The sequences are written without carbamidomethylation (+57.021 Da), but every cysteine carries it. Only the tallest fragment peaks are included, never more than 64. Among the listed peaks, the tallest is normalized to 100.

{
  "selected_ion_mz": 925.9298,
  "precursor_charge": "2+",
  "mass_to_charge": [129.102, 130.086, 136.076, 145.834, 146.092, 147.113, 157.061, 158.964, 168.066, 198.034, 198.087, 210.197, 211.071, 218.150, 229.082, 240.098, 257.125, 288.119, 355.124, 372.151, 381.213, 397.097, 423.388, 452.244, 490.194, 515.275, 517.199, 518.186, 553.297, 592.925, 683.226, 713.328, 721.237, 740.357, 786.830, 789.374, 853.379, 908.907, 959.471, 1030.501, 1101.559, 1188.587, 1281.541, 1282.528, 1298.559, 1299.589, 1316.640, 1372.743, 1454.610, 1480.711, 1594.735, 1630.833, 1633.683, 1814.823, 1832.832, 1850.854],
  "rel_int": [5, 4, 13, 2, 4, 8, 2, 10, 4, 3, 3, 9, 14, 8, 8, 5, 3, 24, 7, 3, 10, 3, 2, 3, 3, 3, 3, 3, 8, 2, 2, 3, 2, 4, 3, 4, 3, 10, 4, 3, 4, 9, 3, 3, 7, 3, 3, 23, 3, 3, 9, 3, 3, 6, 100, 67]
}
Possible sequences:
* QQDYQSAAGLVDTAYAK plus a sodium ion in place of a proton (+21.982 Da), site not determined - fairly high
Fragment matches: y1 +K = 147.113, y2 +A = 218.150, y3 +Y = 381.213, y4 +A = 452.244, y5 +T = 553.297, y7 +VD(+21.98) = 789.374, y9 +GL = 959.471, y11 +AA = 1101.559, y12 +S = 1188.587, y13 +Q = 1316.640, y14²⁺ +Y = 740.357, y15 +D = 1594.735, b2 +QQ = 257.125, b3 +D = 372.151, b12 = 1298.559, y1-H2O = 129.102, y1-NH3 = 130.086, y16-NH3²⁺ = 853.379, b2-NH3 = 240.098, b3-NH3 = 355.124, b4-H2O = 517.199, b4-NH3 = 518.186, b12-NH3 = 1281.541, prec = 1850.854, Imm-Y = 136.076

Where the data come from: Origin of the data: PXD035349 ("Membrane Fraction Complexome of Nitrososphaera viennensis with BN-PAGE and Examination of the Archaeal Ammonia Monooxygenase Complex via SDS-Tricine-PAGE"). The specimen is from Nitrososphaera viennensis EN76. Experimental condition: strain: EN76; material: membrane fraction; medium: freshwater medium with ammonium chloride and pyruvate; setting: continuous bioreactor culture; extract: n-dodecyl-beta-D-maltoside solubilised membrane proteins, gel bands. The protein sample was treated with trypsin for digestion. The instrument used was Q Exactive HF. The peak lists were processed by MaxQuant, which moves fragments of known charge to their 1+ m/z.